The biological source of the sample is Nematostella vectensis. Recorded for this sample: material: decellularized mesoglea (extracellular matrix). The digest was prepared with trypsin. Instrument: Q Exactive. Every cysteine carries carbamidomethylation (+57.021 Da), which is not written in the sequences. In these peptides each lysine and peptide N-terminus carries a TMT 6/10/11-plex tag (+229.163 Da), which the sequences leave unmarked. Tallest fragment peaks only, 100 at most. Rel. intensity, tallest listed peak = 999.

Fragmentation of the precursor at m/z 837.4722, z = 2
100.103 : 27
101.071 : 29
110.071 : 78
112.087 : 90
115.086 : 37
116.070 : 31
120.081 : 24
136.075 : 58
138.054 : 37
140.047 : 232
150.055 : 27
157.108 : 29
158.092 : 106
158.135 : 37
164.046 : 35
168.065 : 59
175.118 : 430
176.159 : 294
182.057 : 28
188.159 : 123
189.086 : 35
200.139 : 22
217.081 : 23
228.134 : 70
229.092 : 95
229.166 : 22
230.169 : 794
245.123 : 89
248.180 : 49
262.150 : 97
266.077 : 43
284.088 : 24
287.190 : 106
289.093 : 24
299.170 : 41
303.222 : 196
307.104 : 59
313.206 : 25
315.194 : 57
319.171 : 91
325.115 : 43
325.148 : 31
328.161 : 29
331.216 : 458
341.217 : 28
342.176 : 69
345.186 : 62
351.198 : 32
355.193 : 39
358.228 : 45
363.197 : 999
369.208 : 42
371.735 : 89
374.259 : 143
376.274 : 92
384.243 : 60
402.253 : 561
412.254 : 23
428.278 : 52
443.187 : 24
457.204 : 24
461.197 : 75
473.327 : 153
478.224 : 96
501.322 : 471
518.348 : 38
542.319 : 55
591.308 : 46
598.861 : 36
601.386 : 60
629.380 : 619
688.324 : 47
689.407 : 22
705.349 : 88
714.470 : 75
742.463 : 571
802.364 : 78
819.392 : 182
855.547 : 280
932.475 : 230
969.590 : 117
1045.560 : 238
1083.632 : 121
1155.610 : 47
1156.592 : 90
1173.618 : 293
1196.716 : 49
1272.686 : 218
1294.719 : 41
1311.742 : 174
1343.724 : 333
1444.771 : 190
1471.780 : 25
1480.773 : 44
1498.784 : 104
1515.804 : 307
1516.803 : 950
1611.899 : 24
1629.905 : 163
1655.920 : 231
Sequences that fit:
1. TAVQLINNIDTSR, probability 0.99
Modified residues: only the fixed ones; Molecular formula: C68[13C]4H125N20[15N]O24; Theoretical neutral mass: 1672.9311 Da; Precursor mass error: -0.7 ppm; Backbone bonds with an ion: 12 of 12; Neutral mass: 1672.930 Da; Order not fixed by the main ion series: none
Labelled peaks: 101.071 is imm. Q, 112.087 is imm. R-17, 157.108 is y1-18, 158.092 is y1-17, 175.118 is y1, 189.086 is int. TS, 200.139 is int. VQ-28, 217.081 is int. DT, 228.134 is int. VQ, 229.092 is int. NN, 230.169 is whole tag, 245.123 is y2-17, 262.150 is y2, 299.170 is int. AVQ, 303.222 is a1, 331.216 is b1, 341.217 is int. VQL, 342.176 is int. INN, 345.186 is y3-18, 363.197 is y3, 374.259 is a2, 384.243 is b2-18, 402.253 is b2, 412.254 is int. AVQL, 457.204 is int. NNID, 461.197 is y4-17, 473.327 is a3, 478.224 is y4, 501.322 is b3, 591.308 is y5, 601.386 is a4, 629.380 is b4, 688.324 is y6-17, 705.349 is y6, 714.470 is a5, 742.463 is b5, 802.364 is y7-17, 819.392 is y7, 855.547 is b6, 932.475 is y8, 969.590 is b7, 1045.560 is y9, 1083.632 is b8, 1155.610 is y10-18, 1156.592 is y10-17, 1173.618 is y10, 1196.716 is b9, 1272.686 is y11, 1294.719 is b10-17, 1311.742 is b10, 1343.724 is y12